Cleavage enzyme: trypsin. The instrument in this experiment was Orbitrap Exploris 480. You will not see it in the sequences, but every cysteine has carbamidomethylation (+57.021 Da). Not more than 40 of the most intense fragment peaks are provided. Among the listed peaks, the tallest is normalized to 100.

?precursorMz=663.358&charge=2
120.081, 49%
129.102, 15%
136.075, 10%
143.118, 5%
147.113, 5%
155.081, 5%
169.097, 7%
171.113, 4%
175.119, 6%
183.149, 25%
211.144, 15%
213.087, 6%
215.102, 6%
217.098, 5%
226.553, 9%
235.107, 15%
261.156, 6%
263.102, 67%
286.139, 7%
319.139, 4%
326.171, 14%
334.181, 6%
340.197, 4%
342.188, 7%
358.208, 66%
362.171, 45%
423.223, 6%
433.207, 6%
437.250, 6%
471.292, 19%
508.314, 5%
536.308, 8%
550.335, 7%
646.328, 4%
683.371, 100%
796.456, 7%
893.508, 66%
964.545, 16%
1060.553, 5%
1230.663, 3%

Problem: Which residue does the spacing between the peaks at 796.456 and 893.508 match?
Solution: The match is proline (P): gap 97.052, residue mass 97.053.

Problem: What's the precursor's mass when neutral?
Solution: The calculation (m/z − 1.00728) × 2 returns 1324.701 Da.

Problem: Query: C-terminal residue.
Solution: That is lysine (K).

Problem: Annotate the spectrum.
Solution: {"y1+": 147.113, "y3+": 261.156, "y4+": 358.208, "y5+": 471.292, "y7+": 683.371, "y7++": 342.188, "y8+": 796.456, "y9+": 893.508, "y10+": 964.545, "b2+": 263.102, "b3+": 362.171, "b4+": 433.207, "y1-H2O+": 129.102, "y4-H2O+": 340.197, "a2+": 235.107, "int(VA-CO)": 143.118, "int(PG)": 155.081, "int(AP)": 169.097, "int(VA)": 171.113, "int(PI-CO)": 183.149, "int(PI)": 211.144, "int(PD)": 213.087, "int(DV)": 215.102, "int(DVA)": 286.139, "int(IPD)": 326.171, "int(PIPD)": 423.223, "int(PIPDL)": 536.308, "Imm-F": 120.081}

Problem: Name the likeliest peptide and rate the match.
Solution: FDVAPIPDLPGGK (prob. 99%)

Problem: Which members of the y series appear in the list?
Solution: y1, y3, y4, y5, y7, y8, y9 and y10.

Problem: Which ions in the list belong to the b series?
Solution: b2, b3 and b4.